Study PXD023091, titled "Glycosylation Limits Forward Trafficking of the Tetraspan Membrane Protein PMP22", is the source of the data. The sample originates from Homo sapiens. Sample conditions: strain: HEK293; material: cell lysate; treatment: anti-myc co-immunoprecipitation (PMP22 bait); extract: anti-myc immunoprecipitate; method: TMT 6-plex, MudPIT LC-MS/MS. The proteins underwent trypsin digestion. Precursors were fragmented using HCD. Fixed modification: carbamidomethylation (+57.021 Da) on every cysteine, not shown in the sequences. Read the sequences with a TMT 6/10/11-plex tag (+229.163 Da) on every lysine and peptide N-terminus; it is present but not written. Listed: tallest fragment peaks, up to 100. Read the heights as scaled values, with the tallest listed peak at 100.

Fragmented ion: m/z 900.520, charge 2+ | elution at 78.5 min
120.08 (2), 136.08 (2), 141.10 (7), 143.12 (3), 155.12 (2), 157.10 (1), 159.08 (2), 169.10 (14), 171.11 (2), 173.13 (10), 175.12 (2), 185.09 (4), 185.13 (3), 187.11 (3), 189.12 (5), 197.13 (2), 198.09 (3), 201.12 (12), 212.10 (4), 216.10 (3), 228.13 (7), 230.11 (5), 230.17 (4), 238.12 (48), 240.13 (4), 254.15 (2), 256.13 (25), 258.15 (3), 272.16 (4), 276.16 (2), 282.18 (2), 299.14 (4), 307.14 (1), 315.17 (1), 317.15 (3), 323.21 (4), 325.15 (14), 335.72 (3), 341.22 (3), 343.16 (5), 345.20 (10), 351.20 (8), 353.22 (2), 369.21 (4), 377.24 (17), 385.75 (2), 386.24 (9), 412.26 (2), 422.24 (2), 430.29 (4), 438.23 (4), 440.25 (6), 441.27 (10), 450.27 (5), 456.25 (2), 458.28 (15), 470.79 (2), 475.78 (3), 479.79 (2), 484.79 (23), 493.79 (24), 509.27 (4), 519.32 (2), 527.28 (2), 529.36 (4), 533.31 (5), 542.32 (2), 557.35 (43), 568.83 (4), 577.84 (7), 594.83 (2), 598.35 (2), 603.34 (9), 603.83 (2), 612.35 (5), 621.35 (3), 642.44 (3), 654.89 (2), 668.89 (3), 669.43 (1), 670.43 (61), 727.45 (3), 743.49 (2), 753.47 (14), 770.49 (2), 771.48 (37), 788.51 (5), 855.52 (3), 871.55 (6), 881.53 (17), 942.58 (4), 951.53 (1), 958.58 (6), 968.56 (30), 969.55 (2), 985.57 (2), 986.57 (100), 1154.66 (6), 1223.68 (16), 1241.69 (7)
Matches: {"DIVLTQSPASLAVSLG": 0.99}
Theoretical neutral mass: 1799.0243 Da
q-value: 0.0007
Precursor neutral mass: 1799.025 Da
Order not shown by the fragments: Q6-S7, P8-A9, L11-V13, L15-G16
Matched peaks: 189.12 y2 +LG | 276.16 y3 +S | 345.20 b1 +D | 458.28 b2 +I | 557.35 b3 +V | 670.43 b4 +L | 771.48 b5 +T | 986.57 b7 +QS | 1154.66 b9 +PA | 1241.69 b10 +S | 171.11 y2-H2O | 258.15 y3-H2O | 753.47 b5-H2O | 881.53 b6-H2O | 968.56 b7-H2O | 969.55 b7-NH3 | 1223.68 b10-H2O | 430.29 a2 | 529.36 a3 | 642.44 a4 | 743.49 a5 | 958.58 a7 | 141.10 int(PA-CO) | 157.10 int(SP-CO) | 159.08 int(AS) | 169.10 int(PA) | 173.13 int(SL-CO) | 185.09 int(SP) | 185.13 int(LA) | 187.11 int(VS) | 198.09 int(QS-H2O) | 201.12 int(SL) | 212.10 int(TQ-H2O) | 216.10 int(QS) | 230.11 int(TQ) | 238.12 int(SPA-H2O) | 254.15 int(ASL-H2O) | 256.13 int(SPA) | 272.16 int(ASL) | 299.14 int(TQS-H2O) | 317.15 int(TQS) | 343.16 int(SPAS) | 369.21 int(PASL) | 440.25 int(PASLA) | 230.17 cleaved tag